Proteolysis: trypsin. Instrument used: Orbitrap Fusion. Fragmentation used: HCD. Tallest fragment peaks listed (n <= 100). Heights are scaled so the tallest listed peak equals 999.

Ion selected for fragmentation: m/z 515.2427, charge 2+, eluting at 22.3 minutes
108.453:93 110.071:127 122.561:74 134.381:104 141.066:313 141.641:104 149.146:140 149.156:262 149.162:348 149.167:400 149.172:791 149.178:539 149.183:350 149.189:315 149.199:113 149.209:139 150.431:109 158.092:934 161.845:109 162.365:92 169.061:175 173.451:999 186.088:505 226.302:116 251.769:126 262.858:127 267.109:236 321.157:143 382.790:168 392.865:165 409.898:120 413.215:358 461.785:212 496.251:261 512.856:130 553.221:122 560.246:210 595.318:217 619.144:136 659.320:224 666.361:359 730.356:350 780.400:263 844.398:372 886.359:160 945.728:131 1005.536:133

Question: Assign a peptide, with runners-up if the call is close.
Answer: NANAVM(+15.99)HEK 0.99

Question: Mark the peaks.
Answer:
imm. H: 110.071
a2: 158.092
b2-17: 169.061
b2: 186.088
y5-18^2: 321.157
y3: 413.215
y4-64: 496.251
y4: 560.246
y5-64: 595.318
y5: 659.320
y6-64: 666.361
y6: 730.356
y7-64: 780.400
y7: 844.398

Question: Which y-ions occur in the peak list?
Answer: y3, y4, y5, y6 and y7.

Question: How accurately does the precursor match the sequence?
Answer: m/z calculated: 515.2427. Resulting error: -0.1 ppm.

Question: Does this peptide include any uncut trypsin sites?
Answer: None present.

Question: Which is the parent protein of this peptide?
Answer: Small ribosomal subunit protein uS8 (rpsH, Q8RIH0), residues 16 to 24.